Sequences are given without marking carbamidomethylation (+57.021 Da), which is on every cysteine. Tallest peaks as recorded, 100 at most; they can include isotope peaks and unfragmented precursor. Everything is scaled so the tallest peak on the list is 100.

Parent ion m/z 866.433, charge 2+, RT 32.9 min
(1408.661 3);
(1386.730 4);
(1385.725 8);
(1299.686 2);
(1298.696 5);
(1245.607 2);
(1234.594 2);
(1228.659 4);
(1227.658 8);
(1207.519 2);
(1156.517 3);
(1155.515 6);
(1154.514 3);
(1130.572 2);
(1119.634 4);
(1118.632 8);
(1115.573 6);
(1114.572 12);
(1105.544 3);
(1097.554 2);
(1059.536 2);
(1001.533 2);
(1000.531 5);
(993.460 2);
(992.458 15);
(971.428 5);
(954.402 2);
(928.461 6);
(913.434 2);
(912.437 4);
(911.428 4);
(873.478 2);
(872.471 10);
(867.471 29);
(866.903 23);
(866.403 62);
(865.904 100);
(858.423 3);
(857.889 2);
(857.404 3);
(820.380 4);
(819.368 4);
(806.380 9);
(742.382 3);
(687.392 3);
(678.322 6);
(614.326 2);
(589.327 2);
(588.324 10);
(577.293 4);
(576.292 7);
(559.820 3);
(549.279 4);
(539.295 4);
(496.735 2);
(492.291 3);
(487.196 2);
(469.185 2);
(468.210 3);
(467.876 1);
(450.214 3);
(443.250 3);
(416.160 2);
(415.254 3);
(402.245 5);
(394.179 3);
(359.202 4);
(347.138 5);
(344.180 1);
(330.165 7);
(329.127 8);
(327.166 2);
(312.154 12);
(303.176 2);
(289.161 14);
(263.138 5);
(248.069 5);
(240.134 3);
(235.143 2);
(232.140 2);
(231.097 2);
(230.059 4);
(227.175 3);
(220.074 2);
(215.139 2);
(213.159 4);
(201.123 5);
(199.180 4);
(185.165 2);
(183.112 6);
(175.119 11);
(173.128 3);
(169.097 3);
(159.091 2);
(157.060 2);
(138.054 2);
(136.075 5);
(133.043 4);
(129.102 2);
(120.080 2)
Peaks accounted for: 133.043 a1, 159.091 W immonium, 175.119 y1, 220.074 a2, 230.059 b2-H2O, 232.140 y2, 248.069 b2, 289.161 y3, 329.127 b3-H2O, 347.138 b3, 402.245 y4, 416.160 b4-H2O, 487.196 b5-H2O, 549.279 y10-NH3 2+, 588.324 y5, 589.327 y5 isotope, 614.326 y11 2+, 687.392 y6, 872.471 y8, 873.478 y8 isotope, 1000.531 y9, 1001.533 y9 isotope, 1097.554 y10-NH3, 1114.572 y10, 1115.573 y10 isotope, 1227.658 y11, 1228.659 y11 isotope, 1298.696 y12, 1385.725 y13, 1386.730 y13 isotope
Call: CSVSALNQGQVWIGGR, probability 0.99
Mods: only the fixed ones | Chemical formula: C73H118N24O23S | Intensity explained: 26% | Source protein: Bone marrow proteoglycan (PRG2, P13727) | Location: 147-162 | Observed mass: 1730.851 Da | Stretches of unproven order: C1-S2, G9-Q10

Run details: The sample was sourced from Homo sapiens. The sample: material: urine; clinical group: healthy; extract: protein fraction (ultrafiltration retentate, digested); fraction: fraction 3-5; method: LC-MS/MS, Q Exactive. Precursor fragmentation: HCD.